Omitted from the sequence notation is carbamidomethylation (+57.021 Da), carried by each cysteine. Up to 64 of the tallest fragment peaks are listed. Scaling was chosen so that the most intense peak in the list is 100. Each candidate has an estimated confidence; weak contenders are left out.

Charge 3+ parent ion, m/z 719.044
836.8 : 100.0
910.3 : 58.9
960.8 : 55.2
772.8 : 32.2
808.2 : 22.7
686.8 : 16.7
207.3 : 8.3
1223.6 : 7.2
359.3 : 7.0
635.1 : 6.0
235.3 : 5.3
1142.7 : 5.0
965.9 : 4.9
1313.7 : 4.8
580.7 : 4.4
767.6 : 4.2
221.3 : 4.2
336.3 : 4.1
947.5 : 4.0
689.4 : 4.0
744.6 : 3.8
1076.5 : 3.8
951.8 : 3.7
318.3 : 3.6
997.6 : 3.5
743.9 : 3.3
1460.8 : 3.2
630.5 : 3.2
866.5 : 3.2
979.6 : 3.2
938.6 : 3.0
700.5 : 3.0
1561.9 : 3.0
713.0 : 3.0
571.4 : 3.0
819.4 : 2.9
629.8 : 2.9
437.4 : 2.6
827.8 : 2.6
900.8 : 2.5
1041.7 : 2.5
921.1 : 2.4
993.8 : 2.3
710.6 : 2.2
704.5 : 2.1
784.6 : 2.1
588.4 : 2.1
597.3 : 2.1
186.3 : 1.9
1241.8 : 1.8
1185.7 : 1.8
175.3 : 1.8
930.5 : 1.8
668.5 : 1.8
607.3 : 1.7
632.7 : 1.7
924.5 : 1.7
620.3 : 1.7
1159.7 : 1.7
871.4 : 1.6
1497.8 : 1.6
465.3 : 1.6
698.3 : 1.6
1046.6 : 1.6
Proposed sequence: unknown

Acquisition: Conditions of this sample: run type: fraction series; organism: Candidatus Nanohaloarchaeum antarcticus with Halorubrum lacusprofundi (enrichment co-culture); material: cells (whole cell protein extract); extract: SDS-PAGE gel slice, in-gel trypsin digest; fraction: gel slice below 52 kDa. The enzyme used for digestion was trypsin. The instrument used was Orbitrap Fusion Lumos. Expect fragment mass errors of up to 0.5 m/z.